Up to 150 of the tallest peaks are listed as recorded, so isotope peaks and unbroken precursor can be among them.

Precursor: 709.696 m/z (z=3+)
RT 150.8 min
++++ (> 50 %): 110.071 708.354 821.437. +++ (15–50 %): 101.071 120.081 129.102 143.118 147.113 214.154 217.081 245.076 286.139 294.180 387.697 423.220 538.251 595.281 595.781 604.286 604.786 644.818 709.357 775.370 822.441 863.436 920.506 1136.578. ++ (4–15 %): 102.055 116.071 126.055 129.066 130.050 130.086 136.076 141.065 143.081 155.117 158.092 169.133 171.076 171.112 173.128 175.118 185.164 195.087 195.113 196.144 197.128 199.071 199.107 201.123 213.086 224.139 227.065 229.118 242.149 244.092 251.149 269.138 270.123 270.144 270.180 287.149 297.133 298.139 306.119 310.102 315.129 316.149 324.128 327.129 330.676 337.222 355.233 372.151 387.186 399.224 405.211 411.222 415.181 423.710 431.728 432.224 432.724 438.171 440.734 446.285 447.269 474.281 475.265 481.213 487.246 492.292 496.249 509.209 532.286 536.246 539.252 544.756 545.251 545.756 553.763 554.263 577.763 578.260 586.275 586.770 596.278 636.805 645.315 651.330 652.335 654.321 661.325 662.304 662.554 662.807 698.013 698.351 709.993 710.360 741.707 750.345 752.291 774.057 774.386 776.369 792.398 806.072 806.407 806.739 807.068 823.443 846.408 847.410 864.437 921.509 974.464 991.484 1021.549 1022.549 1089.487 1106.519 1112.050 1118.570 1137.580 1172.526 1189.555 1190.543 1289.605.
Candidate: QLIHGENAQDTVIGIDEFK (confident, 99%)
Elemental formula: C93H147N25O32
Calculated monoisotopic mass: 2126.0644 Da
Explained intensity: 71%
Backbone bonds with an ion: 14 of 18
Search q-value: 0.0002
Source protein: BMA-NKCC-1 (Bma-nkcc-1, A0A1I9GEI1)
Species: Brugia malayi
Order not fixed by the main ion series: Q1-L2, G5-N7, I13-G14
Assignments: a1 (101.07); Imm-E (102.06); Imm-H (110.07); Imm-F (120.08); y1-H2O (129.10); y1-NH3 (130.09); int(IG-CO) (143.12); y1 (147.11); int(IG) (171.11); int(TV-CO) (173.13); int(HG) (195.09); int(DT-H2O) (199.07); int(TV) (201.12); a2 (214.15); int(DT) (217.08); b2-H2O (224.14); int(DE-H2O) (227.07); int(ID) (229.12); b2 (242.15); int(EN) (244.09); int(DE) (245.08); int(IH) (251.15); int(VIG) (270.18); int(GID) (286.14); y2 (294.18); int(DTV-H2O) (298.14); int(HGE-H2O) (306.12); int(ENA) (315.13); int(DTV) (316.15); int(HGE) (324.13); b6-H2O++ (330.68); b3-H2O (337.22); b3 (355.23); int(GENA) (372.15); b7-H2O++ (387.70); int(IGID) (399.22); y3-H2O (405.21); y7++ (411.22); int(GIDE) (415.18); y3 (423.22); b8-NH3++ (423.71); b8++ (432.22); b8++ iso1 (432.72); int(HGEN) (438.17); b4-H2O (474.28); b4-NH3 (475.27); b9-H2O++ (487.25); b4 (492.29); b9++ (496.25); b5-NH3 (532.29); y4 (538.25); y4 iso1 (539.25); b10-H2O++ (544.76); b10++ (553.76); b10++ iso1 (554.26); b11-H2O++ (595.28); b11-H2O++ iso1 (595.78); b11-H2O++ iso2 (596.28); b11++ (604.29); b11++ iso1 (604.79); b12-H2O++ (644.82); b12-H2O++ iso1 (645.32); y5 (651.33); y5 iso1 (652.34); b6-NH3 (661.33); b7-NH3 (775.37); b7-NH3 iso1 (776.37); b7 (792.40); y7 (821.44); y7 iso1 (822.44); y7 iso2 (823.44); b8-NH3 (846.41); b8-NH3 iso1 (847.41); b8 (863.44); b8 iso1 (864.44); y8 (920.51); y8 iso1 (921.51); b9-NH3 (974.46); b9 (991.48); y9 (1021.55); y9 iso1 (1022.55); b10-NH3 (1089.49); b10 (1106.52); y10-H2O (1118.57); y10 (1136.58); y10 iso1 (1137.58); b11-H2O (1189.56); b11-NH3 (1190.54); b12-NH3 (1289.61)

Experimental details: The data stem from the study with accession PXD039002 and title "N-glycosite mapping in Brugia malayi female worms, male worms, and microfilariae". Material from Brugia malayi was analysed. Conditions of this sample: material: whole worms; time: adult male; treatment: PNGase F deglycosylation in 18O water; extract: total tryptic peptides (no enrichment). Proteolytic enzyme: trypsin. Tandem mass spectra were obtained on Q Exactive.